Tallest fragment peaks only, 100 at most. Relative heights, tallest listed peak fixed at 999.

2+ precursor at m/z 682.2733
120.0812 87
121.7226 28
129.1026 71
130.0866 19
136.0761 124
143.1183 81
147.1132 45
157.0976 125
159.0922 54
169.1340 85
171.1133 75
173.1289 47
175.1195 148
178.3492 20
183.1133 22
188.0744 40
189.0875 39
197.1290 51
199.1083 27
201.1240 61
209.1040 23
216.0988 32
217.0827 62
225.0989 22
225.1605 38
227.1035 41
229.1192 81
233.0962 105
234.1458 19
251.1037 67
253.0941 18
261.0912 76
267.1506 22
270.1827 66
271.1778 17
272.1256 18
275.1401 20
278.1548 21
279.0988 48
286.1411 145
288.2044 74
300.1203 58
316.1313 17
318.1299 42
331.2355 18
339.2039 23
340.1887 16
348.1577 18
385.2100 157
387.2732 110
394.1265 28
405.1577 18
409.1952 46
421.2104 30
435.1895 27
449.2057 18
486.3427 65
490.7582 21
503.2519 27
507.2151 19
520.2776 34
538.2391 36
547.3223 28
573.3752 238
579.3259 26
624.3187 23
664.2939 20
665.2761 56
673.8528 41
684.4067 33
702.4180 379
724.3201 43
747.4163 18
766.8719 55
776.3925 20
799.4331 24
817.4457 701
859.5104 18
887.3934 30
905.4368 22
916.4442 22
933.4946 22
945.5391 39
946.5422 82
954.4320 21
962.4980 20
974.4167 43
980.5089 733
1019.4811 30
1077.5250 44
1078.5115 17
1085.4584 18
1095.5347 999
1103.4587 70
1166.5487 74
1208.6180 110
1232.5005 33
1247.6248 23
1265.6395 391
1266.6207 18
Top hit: MEESYWEMMK [90%]
Modified residues: none | Elemental formula: C59H86N12O19S3 | Theoretical neutral mass: 1362.5294 Da | Mass error: +1.9 ppm | Explained intensity: 11% | Cleavages seen: 8 of 9 | Precursor neutral mass: 1362.532 Da | Cleavage: one end was not made by the enzyme
Annotation: {"129.1026": "y1-H2O", "130.0866": "y1-NH3", "136.0761": "Y immonium", "147.1132": "y1", "159.0922": "W immonium", "233.0962": "a2", "261.0912": "b2", "278.1548": "y2", "409.1952": "y3", "435.1895": "y6-H2O++", "538.2391": "y4", "724.3201": "y5", "974.4167": "y7", "1085.4584": "y8-H2O", "1103.4587": "y8", "1232.5005": "y9"}

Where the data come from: Taxon: Arabidopsis thaliana. Recorded for this sample: material: whole seedlings; time: 11 days old. Cleaved with trypsin. Instrument: Orbitrap Fusion Lumos (fragmentation by HCD).